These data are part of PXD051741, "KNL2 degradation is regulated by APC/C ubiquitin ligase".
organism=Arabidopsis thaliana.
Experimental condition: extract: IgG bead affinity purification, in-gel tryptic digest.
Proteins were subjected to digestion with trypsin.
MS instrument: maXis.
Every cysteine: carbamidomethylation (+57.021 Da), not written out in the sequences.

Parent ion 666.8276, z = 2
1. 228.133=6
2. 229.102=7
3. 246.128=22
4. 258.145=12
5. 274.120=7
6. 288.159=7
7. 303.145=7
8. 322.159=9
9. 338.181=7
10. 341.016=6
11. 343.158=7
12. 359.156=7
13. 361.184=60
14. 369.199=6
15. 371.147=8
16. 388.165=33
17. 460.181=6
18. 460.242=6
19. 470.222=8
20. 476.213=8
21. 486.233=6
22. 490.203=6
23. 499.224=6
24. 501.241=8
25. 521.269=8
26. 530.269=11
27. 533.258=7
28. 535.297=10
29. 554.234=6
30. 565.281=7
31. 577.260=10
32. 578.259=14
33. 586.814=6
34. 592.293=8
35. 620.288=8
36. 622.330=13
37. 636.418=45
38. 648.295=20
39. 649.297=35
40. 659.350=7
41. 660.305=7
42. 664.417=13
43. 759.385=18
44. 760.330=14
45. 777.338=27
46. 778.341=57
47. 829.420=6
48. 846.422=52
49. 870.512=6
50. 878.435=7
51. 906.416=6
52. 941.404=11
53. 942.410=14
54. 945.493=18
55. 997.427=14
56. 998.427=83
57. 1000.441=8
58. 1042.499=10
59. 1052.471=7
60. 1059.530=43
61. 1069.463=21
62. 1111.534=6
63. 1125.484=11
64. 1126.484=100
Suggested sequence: CINVSHSFVNR, confident
PTMs: only the fixed ones; Calculated mass: 1331.6405 Da; Mass error: +0.1 ppm; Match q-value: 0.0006; Precursor neutral mass: 1331.641 Da; Order not shown by the fragments: F8-R11
Matched peaks: 361.184 int. FVN; 846.422 y7; 1059.530 y9; 388.165 b3; 246.128 a2; 759.385 y6; 945.493 y8; 622.330 y5; 530.269 y9²⁺; 1042.499 y9-NH3; 535.297 y4; 521.269 y9-H2O²⁺; 274.120 b2; 586.814 y10²⁺